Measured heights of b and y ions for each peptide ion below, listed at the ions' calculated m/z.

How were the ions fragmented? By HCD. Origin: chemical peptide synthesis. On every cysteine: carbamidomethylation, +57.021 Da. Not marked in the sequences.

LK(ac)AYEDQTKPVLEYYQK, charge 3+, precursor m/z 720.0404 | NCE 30
147.11 : 0.19 <y1>;
275.17 : 0.10 <y2>;
284.20 : 0.70 <b2>;
355.23 : 0.26 <b3>;
438.23 : 0.14 <y3>;
520.28 : 0.05 <y8++>;
601.30 : 0.16 <y4>;
698.88 : 0.04 <y11++>;
730.34 : 0.06 <y5>;
756.39 : 0.13 <y12++>;
820.91 : 0.06 <y13++>;
843.42 : 0.06 <y6>;
890.43 : 0.04 <b7>;
902.44 : 0.21 <y14++>;
937.96 : 1.00 <y15++>;
942.49 : 0.04 <y7>;
1023.01 : 0.14 <y16++>;
1039.55 : 0.71 <y8>;
1167.64 : 0.10 <y9>

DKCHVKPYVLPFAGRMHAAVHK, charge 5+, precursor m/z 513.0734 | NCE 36
147.11 : 0.37 <y1>;
244.13 : 0.10 <b2>;
271.11 : 0.04 <b4++>;
284.17 : 0.56 <y2>;
320.65 : 0.02 <b5++>;
343.50 : 0.01 <b8+++>;
376.53 : 0.03 <b9+++>;
383.24 : 0.11 <y3>;
384.69 : 0.11 <b6++>;
404.16 : 0.09 <b3>;
408.89 : 0.01 <y11+++>;
433.22 : 0.05 <b7++>;
441.24 : 0.39 <y12+++>;
454.28 : 0.12 <y4>;
478.93 : 0.01 <y13+++>;
503.77 : 0.13 <y9++>;
514.75 : 0.28 <b8++>;
525.31 : 0.06 <y5>;
539.29 : 0.54 <y10++>;
541.22 : 0.18 <b4>;
564.29 : 0.71 <b9++>;
566.31 : 0.04 <y15+++>;
590.32 : 0.03 <b15+++>;
598.66 : 0.01 <y16+++>;
612.82 : 0.58 <y11++>;
620.83 : 0.29 <b10++>;
640.29 : 0.32 <b5>;
661.35 : 1.00 <y12++>;
669.36 : 0.03 <b11++>;
717.89 : 0.06 <y13++>;
767.43 : 0.06 <y14++>;
768.38 : 0.09 <b6>;
848.96 : 0.03 <y15++>;
1028.50 : 0.02 <b8>;
1077.57 : 0.02 <y10>;
1127.57 : 0.02 <b9>

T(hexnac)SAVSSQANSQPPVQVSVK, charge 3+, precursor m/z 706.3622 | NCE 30
147.11 : 0.03 <y1>;
333.21 : 0.13 <y3>;
427.26 : 0.11 <y8++>;
432.28 : 0.05 <y4>;
560.34 : 0.07 <y5>;
756.46 : 0.09 <y7>;
853.51 : 1.00 <y8>;
981.57 : 0.06 <y9>;
1068.60 : 0.08 <y10>;
1182.65 : 0.12 <y11>;
1253.68 : 0.12 <y12>;
1468.78 : 0.03 <y14>;
1555.81 : 0.03 <y15>

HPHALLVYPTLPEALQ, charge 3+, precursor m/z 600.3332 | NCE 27
147.08 : 1.00 <y1>;
235.12 : 0.06 <b2>;
260.16 : 0.11 <y2>;
335.20 : 0.08 <b6++>;
384.73 : 0.11 <b7++>;
466.26 : 0.11 <b8++>;
556.30 : 0.17 <b5>;
557.29 : 0.17 <y5>;
565.31 : 0.09 <b10++>;
621.85 : 0.09 <b11++>;
669.38 : 0.09 <b6>;
670.38 : 0.08 <b12++>;
768.45 : 0.25 <b7>;
770.42 : 0.11 <b14++>;
826.96 : 0.08 <b15++>;
868.48 : 0.15 <y8>;
931.51 : 0.19 <b8>;
1129.62 : 0.06 <b10>;
1242.70 : 0.23 <b11>;
1243.69 : 0.13 <y11>

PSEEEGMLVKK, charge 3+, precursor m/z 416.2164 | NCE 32
147.11 : 1.00 <y1>;
185.09 : 0.27 <b2>;
187.64 : 0.03 <y3++>;
244.18 : 0.20 <y4++>;
275.21 : 0.89 <y2>;
309.70 : 0.05 <y5++>;
314.13 : 0.25 <b3>;
338.21 : 0.07 <y6++>;
374.28 : 0.64 <y3>;
402.74 : 0.02 <y7++>;
443.18 : 0.65 <b4>;
467.26 : 0.08 <y8++>;
487.36 : 0.72 <y4>;
531.78 : 0.05 <y9++>;
572.22 : 0.10 <b5>;
575.29 : 0.14 <y10++>;
618.40 : 0.13 <y5>;
629.24 : 0.24 <b6>;
675.42 : 0.19 <y6>;
760.28 : 0.07 <b7>;
804.46 : 0.12 <y7>;
933.51 : 0.13 <y8>

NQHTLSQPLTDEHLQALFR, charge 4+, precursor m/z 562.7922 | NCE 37
175.12 : 0.33 <y1>;
241.11 : 0.02 <b4++>;
243.11 : 0.07 <b2>;
297.65 : 0.06 <b5++>;
322.19 : 0.21 <y2>;
341.17 : 0.09 <b6++>;
380.17 : 0.25 <b3>;
405.20 : 0.05 <b7++>;
435.27 : 0.19 <y3>;
442.76 : 0.41 <y7++>;
453.73 : 0.02 <b8++>;
480.59 : 0.09 <y12+++>;
481.22 : 0.45 <b4>;
506.31 : 0.52 <y4>;
507.28 : 0.21 <y8++>;
510.27 : 0.02 <b9++>;
564.79 : 0.20 <y9++>;
594.30 : 0.28 <b5>;
615.32 : 0.91 <y10++>;
634.37 : 1.00 <y5>;
671.86 : 0.38 <y11++>;
681.33 : 0.19 <b6>;
720.39 : 0.56 <y12++>;
747.45 : 0.98 <y6>;
809.39 : 0.15 <b7>;
884.51 : 0.48 <y7>;
1013.55 : 0.23 <y8>;
1128.58 : 0.22 <y9>;
1229.63 : 0.30 <y10>;
1342.71 : 0.06 <y11>

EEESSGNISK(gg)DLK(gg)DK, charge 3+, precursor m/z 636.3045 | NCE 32
147.11 : 0.11 <y1>;
259.09 : 0.20 <b2>;
262.14 : 0.28 <y2>;
388.14 : 0.03 <b3>;
487.77 : 0.12 <y6++>;
504.28 : 0.42 <y3>;
531.28 : 0.32 <y7++>;
587.82 : 0.17 <y8++>;
617.36 : 0.38 <y4>;
644.85 : 0.08 <y9++>;
673.36 : 0.29 <y10++>;
716.87 : 0.32 <y11++>;
732.39 : 0.74 <y5>;
733.26 : 0.04 <b7>;
760.39 : 0.32 <y12++>;
824.91 : 0.10 <y13++>;
974.53 : 0.31 <y6>;
1061.56 : 1.00 <y7>;
1174.64 : 0.16 <y8>;
1288.69 : 0.03 <y9>

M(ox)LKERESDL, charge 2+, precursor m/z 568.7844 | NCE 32
132.10 : 0.09 <y1>;
247.13 : 0.09 <y2>;
261.13 : 0.12 <b2>;
337.69 : 0.05 <b5++>;
402.21 : 0.06 <b6++>;
438.72 : 0.27 <y7++>;
445.72 : 0.07 <b7++>;
495.27 : 0.18 <y8++>;
503.24 : 0.56 <b8++>;
619.30 : 0.16 <y5>;
748.35 : 0.79 <y6>;
876.44 : 1.00 <y7>;
989.53 : 0.19 <y8>;
1005.47 : 0.06 <b8>

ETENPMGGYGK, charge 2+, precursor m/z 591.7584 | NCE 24
147.11 : 0.04 <y1>;
204.13 : 0.10 <y2>;
231.10 : 0.08 <b2>;
355.17 : 0.11 <y7++>;
360.14 : 0.04 <b3>;
367.20 : 0.03 <y3>;
412.19 : 0.05 <y8++>;
424.22 : 0.08 <y4>;
474.18 : 0.06 <b4>;
476.71 : 0.04 <y9++>;
481.24 : 0.30 <y5>;
527.24 : 0.02 <y10++>;
612.28 : 0.12 <y6>;
709.33 : 1.00 <y7>;
823.38 : 0.23 <y8>;
952.42 : 0.18 <y9>;
979.38 : 0.02 <b9>

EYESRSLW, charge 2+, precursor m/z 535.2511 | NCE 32
205.10 : 0.61 <y1>;
293.11 : 0.06 <b2>;
318.18 : 0.04 <y2>;
561.31 : 0.11 <y4>;
648.35 : 0.71 <y5>;
665.29 : 0.02 <b5>;
752.32 : 0.08 <b6>;
777.39 : 1.00 <y6>;
865.41 : 0.14 <b7>;
940.45 : 0.10 <y7>